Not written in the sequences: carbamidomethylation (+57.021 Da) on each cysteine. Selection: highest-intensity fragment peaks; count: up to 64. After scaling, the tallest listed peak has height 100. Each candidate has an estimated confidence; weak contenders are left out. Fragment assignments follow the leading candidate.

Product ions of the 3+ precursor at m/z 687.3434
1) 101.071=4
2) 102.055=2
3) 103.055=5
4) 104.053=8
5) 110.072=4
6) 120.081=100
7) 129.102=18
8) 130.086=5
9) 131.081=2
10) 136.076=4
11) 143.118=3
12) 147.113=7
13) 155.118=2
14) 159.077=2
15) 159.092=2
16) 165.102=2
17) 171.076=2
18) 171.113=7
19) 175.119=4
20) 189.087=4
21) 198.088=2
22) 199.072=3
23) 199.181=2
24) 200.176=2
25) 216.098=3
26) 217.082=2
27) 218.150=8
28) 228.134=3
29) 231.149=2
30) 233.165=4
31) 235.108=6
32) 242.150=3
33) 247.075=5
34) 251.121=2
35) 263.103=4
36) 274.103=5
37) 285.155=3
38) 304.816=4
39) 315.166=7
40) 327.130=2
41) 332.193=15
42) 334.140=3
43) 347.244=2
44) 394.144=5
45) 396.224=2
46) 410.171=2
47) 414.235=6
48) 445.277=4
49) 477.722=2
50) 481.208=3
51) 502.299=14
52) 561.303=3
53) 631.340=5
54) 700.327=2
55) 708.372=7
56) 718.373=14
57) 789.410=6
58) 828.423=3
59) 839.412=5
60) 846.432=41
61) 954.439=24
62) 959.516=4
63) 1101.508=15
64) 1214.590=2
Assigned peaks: {"imm. E": 102.055, "imm. M": 104.053, "imm. F": 120.081, "y1-18": 129.102, "y1-17": 130.086, "int AS-28": 131.081, "int VA-28": 143.118, "y1": 147.113, "int AS": 159.077, "int VA": 171.113, "int SE-28": 189.087, "int GAS-18": 198.088, "int SE-18": 199.072, "a2": 200.176, "int GAS": 216.098, "int SE": 217.082, "y2": 218.150, "int LN": 228.134, "int DF-28": 235.108, "int LGA": 242.150, "int MD": 247.075, "int DF": 263.103, "int SEG": 274.103, "int GLN": 285.155, "y3-17": 315.166, "y3": 332.193, "int ADF": 334.140, "int FMD": 394.144, "b4-18": 396.224, "int DFF": 410.171, "b4": 414.235, "y4": 445.277, "b8^2": 477.722, "int ADFF": 481.208, "y5": 502.299, "b5": 561.303, "y6": 631.340, "b6": 708.372, "y7": 718.373, "y8": 789.410, "y9-18": 828.423, "b7": 839.412, "y9": 846.432, "b8": 954.439, "y10": 959.516, "b9": 1101.508, "b10": 1214.590}
Leading candidate: KVADFFMDFLGASEGLNAK, probability 0.99
Molecular formula: C94H142N22O28S | Theoretical neutral mass: 2059.0085 Da | Mass error: -0.0 ppm | Bonds covered: 15 of 18 | Residues the ladder does not order: K1-D4

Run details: Source species: Escherichia coli. Sample details: strain: K-12 BW25113; material: cell lysate (soluble high molecular weight proteome); treatment: crosslinked with disuccinimidyl suberate; extract: SEC fractions pooled, SCX and hSAX fractionation; fraction: SCX 18, hSAX 10. Digest: trypsin. MS instrument: Q Exactive.